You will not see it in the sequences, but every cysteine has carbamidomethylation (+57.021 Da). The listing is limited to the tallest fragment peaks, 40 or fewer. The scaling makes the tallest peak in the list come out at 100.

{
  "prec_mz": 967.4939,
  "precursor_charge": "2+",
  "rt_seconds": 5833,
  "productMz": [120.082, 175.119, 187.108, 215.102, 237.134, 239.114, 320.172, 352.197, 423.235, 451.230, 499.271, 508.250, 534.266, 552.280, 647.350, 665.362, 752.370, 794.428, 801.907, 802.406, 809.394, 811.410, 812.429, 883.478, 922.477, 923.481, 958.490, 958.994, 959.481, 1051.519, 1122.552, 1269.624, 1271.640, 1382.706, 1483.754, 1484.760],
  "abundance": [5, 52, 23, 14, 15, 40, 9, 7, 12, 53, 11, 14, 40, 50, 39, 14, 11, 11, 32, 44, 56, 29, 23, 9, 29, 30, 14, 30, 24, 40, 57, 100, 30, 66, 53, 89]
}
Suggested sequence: DVVHTLFAEIGPFFADR (99%)
Formula: C91H132N22O25 | Precursor error: -0.1 ppm | Matched intensity: 92% | Bond coverage: 11 of 16 | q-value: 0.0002 | Protein match: Large ribosomal subunit protein bL17 (rplQ, P9WHD3) | Precursor neutral mass: 1932.973 Da | Order taken from the database: D1-V2, V3-H4, P12-F13, F14-D16
Annotated peaks: imm. F = 120.08 | y1 = 175.12 | a2 = 187.11 | b2 = 215.10 | internal-VH = 237.13 | internal-HT = 239.11 | internal-HTL = 352.20 | a4 = 423.24 | b4 = 451.23 | internal-HTLF = 499.27 | y4 = 508.25 | b5-H2O = 534.27 | b5 = 552.28 | b6-H2O = 647.35 | b6 = 665.36 | y6 = 752.37 | y14-H2O^2+ = 801.91 | y14-H2O^2+ M+1 = 802.41 | y7 = 809.39 | b7 = 812.43 | y8 = 922.48 | y8 M+1 = 923.48 | prec-H2O^2+ = 958.49 | prec-H2O^2+ M+1 = 958.99 | prec-H2O^2+ M+2 = 959.48 | y9 = 1051.52 | y10 = 1122.55 | y11 = 1269.62 | y12 = 1382.71 | y13 = 1483.75 | y13 M+1 = 1484.76

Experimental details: Taxonomy: Mycobacterium tuberculosis TBR27. The sample: material: inner membrane domain fraction; medium: Middlebrook 7H9 with OADC. Proteolytic enzyme: trypsin. Run on Q Exactive.